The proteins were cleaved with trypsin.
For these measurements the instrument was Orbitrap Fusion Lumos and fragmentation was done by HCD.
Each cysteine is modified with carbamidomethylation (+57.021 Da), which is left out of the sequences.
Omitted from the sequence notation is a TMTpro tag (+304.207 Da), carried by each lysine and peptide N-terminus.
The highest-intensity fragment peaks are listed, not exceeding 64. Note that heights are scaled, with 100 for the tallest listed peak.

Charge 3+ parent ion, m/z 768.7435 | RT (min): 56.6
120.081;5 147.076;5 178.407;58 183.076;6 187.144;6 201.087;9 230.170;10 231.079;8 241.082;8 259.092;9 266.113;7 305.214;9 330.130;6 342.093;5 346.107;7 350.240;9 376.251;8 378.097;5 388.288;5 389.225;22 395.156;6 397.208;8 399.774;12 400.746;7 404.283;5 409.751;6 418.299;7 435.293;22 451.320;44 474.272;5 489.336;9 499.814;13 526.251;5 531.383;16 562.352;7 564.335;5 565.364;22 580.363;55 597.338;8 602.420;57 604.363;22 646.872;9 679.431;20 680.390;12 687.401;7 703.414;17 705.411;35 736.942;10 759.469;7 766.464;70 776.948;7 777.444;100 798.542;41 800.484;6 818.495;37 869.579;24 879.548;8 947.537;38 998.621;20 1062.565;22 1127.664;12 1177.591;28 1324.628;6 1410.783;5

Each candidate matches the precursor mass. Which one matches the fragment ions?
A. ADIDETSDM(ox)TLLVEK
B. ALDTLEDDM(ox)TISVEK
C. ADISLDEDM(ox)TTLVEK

B - ALDTLEDDM(ox)TISVEK. Matched b and y ions per candidate: 5 for A, 14 for B and 5 for C.

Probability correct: 0.99
Labelled peaks:
mz,ion
305.21,cleaved tag
376.25,b1
378.10,DDM(ox) internal
451.32,y1
489.34,b2
562.35,y2-18
580.36,y2
604.36,b3
679.43,y3
687.40,b4-18
705.41,b4
766.46,y4
800.48,b5-18
818.50,b5
879.55,y5
947.54,b6
1062.57,b7
1177.59,b8
1324.63,b9